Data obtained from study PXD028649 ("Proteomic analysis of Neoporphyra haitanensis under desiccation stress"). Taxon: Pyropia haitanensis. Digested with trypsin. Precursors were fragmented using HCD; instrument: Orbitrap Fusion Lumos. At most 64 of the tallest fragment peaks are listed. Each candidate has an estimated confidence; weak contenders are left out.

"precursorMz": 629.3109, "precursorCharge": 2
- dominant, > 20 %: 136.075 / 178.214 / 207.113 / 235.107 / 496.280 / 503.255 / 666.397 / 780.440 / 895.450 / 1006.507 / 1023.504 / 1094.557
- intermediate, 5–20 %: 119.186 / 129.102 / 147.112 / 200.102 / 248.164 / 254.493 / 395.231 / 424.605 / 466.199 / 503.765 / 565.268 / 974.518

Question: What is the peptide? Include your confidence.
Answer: YAQDNGLTFTK - confident, 99%

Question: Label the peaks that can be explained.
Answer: y1 (147.11), y2 (248.16), y3 (395.23), y4 (496.28), y7 (780.44), y8 (895.45), y9 (1023.50), y10 (1094.56), b2 (235.11), y1-H2O (129.10), y9-H2O^2 (503.26), a2 (207.11), internal AQ (200.10), imm. Y (136.08)

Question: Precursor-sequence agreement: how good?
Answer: Expected m/z 629.3091; deviation +2.8 ppm.

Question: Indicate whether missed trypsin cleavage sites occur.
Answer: No site was missed.

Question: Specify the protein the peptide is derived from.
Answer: Photosystem II reaction center Psb28 protein (psb28, Q1XDE0, Pyropia yezoensis), residues 102 to 112; it is shared, with other genes numbering 1.